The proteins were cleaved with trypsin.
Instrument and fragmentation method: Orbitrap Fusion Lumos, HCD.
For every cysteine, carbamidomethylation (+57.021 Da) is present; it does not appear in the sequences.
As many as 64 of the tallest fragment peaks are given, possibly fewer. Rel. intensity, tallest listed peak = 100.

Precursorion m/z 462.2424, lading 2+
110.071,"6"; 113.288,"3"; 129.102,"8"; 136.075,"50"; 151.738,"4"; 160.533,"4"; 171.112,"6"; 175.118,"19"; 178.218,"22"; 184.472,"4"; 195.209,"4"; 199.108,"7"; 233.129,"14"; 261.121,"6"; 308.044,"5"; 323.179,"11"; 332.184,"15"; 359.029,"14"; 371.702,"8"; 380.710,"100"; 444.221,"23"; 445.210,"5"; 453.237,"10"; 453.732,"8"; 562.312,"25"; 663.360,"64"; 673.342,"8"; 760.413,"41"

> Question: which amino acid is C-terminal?
It is arginine (R).

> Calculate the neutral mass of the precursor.
The calculation (m/z − 1.00728) × 2 returns 922.470 Da.

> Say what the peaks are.
y1 175.118, y4 562.312, y5 663.360, y5^2+ 332.184, y6 760.413, y6^2+ 380.710, b2 261.121, y5-H2O^2+ 323.179, y6-H2O^2+ 371.702, a2 233.129, p-H2O^2+ 453.237, p-NH3^2+ 453.732, int. PT-CO 171.112, int. PT 199.108, Y immonium 136.075

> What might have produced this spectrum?
* YPTCVKR, probability 0.95

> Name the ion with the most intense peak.
It is y6^2+ at m/z 380.710: the last 6 residues (PTCVKR), charge 2+.

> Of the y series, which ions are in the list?
y1, y4, y5 and y6.

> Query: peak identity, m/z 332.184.
The ion observed at m/z 332.184 is y5^2+. It represents the last 5 residues (TCVKR), charge 2+.